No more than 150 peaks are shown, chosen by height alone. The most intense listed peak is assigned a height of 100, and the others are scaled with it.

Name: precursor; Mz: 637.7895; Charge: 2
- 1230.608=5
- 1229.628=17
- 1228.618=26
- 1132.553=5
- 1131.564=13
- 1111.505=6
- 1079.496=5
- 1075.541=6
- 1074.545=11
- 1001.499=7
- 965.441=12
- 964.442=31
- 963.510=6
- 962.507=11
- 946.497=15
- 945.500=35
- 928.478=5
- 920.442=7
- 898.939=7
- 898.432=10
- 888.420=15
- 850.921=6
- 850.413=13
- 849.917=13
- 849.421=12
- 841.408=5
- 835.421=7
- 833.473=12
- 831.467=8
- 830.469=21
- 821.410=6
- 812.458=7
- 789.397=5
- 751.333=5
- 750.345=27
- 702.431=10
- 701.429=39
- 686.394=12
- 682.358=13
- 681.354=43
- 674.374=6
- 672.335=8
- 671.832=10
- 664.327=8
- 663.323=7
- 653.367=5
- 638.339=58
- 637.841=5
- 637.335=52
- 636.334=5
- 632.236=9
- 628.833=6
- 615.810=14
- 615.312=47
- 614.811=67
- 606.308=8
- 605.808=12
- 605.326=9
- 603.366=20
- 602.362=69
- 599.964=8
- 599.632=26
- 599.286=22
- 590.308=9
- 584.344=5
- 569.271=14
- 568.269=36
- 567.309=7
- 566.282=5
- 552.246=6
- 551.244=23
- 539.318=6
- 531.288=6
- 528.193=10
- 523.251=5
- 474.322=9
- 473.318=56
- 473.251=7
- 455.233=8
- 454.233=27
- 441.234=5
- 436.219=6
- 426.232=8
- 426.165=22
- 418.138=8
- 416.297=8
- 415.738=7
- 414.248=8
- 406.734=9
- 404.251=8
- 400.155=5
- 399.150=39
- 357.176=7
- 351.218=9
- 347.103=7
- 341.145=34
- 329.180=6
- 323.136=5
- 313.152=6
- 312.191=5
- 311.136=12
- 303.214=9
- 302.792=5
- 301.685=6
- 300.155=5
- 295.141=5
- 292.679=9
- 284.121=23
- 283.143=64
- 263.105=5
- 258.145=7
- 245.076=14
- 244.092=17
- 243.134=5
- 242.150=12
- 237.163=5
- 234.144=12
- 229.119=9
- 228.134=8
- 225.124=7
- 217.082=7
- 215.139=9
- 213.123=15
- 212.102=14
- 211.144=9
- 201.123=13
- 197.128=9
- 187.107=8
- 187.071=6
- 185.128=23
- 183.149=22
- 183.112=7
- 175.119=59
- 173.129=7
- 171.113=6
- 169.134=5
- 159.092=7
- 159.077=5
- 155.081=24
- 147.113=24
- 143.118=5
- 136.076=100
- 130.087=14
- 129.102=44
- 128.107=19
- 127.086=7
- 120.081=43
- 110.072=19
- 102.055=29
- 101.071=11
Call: YFDVC(cam)ADAVSK
Confidence: very strong
PTMs: carbamidomethylation on C5; Calculated mass: 1273.5649 Da; Explained intensity: 21%; Bonds covered: 8 of 10; Protein: Ceramide transfer protein (Cert1, Q9EQG9); Residues: 181-191; Order not fixed by the main ion series: A6-D7, A8-V9
Marked peaks: y1 = 147.11 | y2 = 234.14 | y4 = 404.25 | y6 = 590.31 | y7 = 750.35 | y8 = 849.42 | y9 = 964.44 | y10 = 1111.51 | b2 = 311.14 | b3 = 426.17 | y1-H2O = 129.10 | y1-NH3 = 130.09 | a2 = 283.14 | internal AVS = 258.15 | internal C(cam)AD = 347.10 | internal ADAV = 357.18 | internal C(cam)ADA = 418.14 | imm F = 120.08 | imm Y = 136.08 | y9 M+1 = 965.44

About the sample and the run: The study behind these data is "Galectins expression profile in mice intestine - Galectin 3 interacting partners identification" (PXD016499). The sample material stems from Mus musculus. Experimental condition: strain: C57BL/6; material: jejunum enterocytes. Protease used: trypsin. Method used for fragmentation: HCD.